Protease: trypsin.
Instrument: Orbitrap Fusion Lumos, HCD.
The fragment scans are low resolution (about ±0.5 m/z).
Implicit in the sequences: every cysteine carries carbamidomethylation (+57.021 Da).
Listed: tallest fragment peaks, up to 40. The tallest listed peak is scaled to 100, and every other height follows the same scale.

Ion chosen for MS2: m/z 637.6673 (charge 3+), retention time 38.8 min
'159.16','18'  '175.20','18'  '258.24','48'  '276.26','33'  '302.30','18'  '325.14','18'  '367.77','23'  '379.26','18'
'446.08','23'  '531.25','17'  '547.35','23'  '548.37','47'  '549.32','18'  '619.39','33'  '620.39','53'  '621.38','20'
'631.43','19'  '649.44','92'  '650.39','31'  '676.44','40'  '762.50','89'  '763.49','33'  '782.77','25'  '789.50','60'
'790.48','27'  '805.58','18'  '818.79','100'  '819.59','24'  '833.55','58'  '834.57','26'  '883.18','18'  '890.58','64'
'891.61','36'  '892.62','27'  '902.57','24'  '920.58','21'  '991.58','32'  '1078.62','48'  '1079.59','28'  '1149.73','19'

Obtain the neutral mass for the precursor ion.
1909.980 Da, calculated as (m/z − 1.00728) × 3.

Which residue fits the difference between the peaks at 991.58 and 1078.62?
A residue mass of 87.03, that of serine (S), matches the observed gap of 87.04.

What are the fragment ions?
276.26: y2 +EK
547.35: y4 +RD
676.44: y5 +E
789.50: y6 +L
890.58: y7 +T
446.08: y7^2+
991.58: y8 +T
1078.62: y9 +S
1149.73: y10 +A
548.37: b4
649.44: b5 +T
762.50: b6 +L
833.55: b7 +A
920.58: b8 +S
818.79: b14^2+
883.18: b15^2+ +E
258.24: y2-18
631.43: b5-18
902.57: b8-18
805.58: a7
549.32: b4 M+1
650.39: b5 M+1
763.49: b6 M+1
790.48: y6 M+1
834.57: b7 M+1
891.61: y7 M+1
1079.59: y9 M+1

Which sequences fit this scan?
IRYDTLASTTLERDEK
ID confidence: 99%